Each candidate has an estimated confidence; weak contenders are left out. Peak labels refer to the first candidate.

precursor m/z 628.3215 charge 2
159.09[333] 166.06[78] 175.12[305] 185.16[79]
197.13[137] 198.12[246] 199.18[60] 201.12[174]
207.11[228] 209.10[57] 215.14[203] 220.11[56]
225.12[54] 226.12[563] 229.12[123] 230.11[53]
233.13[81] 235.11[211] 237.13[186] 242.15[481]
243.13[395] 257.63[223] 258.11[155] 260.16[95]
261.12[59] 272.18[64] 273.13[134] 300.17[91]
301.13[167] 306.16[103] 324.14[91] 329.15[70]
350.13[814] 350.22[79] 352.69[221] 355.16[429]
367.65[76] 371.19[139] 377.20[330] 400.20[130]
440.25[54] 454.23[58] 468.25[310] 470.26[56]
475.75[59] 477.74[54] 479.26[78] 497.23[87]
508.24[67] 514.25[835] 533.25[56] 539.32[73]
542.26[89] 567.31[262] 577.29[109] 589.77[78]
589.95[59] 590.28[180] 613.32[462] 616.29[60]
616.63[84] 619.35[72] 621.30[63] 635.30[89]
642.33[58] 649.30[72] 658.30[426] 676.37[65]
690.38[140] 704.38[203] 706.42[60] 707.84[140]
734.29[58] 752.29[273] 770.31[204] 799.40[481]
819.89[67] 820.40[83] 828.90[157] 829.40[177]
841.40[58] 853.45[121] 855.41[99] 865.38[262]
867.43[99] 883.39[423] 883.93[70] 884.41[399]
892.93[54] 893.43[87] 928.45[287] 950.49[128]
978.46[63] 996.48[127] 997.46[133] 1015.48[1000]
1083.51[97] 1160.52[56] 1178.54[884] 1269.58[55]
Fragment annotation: y2+ (260.16), b2+ (324.14), b6+ (770.31), b7+ (883.39), b8+ (996.48), y2-H2O+ (242.15), y2-NH3+ (243.13), b6-H2O+ (752.29), b7-H2O+ (865.38), b8-H2O+ (978.46), imm(W) (159.09)
Rank 1: HWDETTLLQI, probability 65%
Observed mass: 1254.628 Da

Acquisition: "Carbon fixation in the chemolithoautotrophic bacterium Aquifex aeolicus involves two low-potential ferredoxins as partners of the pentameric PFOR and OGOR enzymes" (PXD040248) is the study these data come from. Sample: Aquifex aeolicus. Sample conditions: strain: VF5; material: cells; medium: SME mineral medium with thiosulfate under H2/CO2; time: late exponential phase; extract: total protein extract (5% SDS), S-Trap digestion. Protein cleavage by trypsin. For these measurements the instrument was Q Exactive and fragmentation was done by HCD.